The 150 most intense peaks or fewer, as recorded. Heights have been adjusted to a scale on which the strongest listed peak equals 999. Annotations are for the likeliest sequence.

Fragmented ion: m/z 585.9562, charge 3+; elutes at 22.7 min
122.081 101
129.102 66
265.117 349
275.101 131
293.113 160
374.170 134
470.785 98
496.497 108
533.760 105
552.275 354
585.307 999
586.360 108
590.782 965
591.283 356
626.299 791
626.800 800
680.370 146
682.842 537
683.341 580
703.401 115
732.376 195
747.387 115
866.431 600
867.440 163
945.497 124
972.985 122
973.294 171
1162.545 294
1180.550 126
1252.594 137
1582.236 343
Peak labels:
y(4) 552.275
y(5) +K 680.370
y(7) +GE 866.431
y(9)++ +AE 533.760
y(11) +GG 1180.550
y(11)++ 590.782
y(12)++ +A 626.299
y(13)++ +L 682.842
y(14)++ +V 732.376
b(2) +EY 293.113
y(11)-H2O 1162.545
b(2)-H2O 275.101
b(3)-H2O 374.170
a(2) 265.117
y(11)++ isotope 591.283
y(12)++ isotope 626.800
y(13)++ isotope 683.341
y(7) isotope 867.440
Best candidate: EYVLAGGAEGEKFTER
How sure: 0.99
PTMs: none
Formula: C77H118N20O27
Calculated mass: 1754.8475 Da
Mass error: -0.4 ppm
Intensity explained: 72%
Bond coverage: 8 of 15
Neutral mass: 1754.847 Da
Order not fixed by the main ion series: E1-Y2, A8-E9, G10-E11, F13-R16

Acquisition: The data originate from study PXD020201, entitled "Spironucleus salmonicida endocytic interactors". Species: Spironucleus salmonicida. The study looks at the endocytic system of Giardia lamblia and related metamonads, including clathrin heavy chain (CHC) and light chain across lineages. For Spironucleus salmonicida, HA-tagged CHC interactors were identified by native (non-cross-linked) co-immunoprecipitation, with co-IPs from non-transgenic wild-type parasites as controls. Conditions of this sample: extract: native anti-HA co-immunoprecipitation eluate. Protein digestion was performed with trypsin. Analysis was carried out on Orbitrap Fusion Lumos.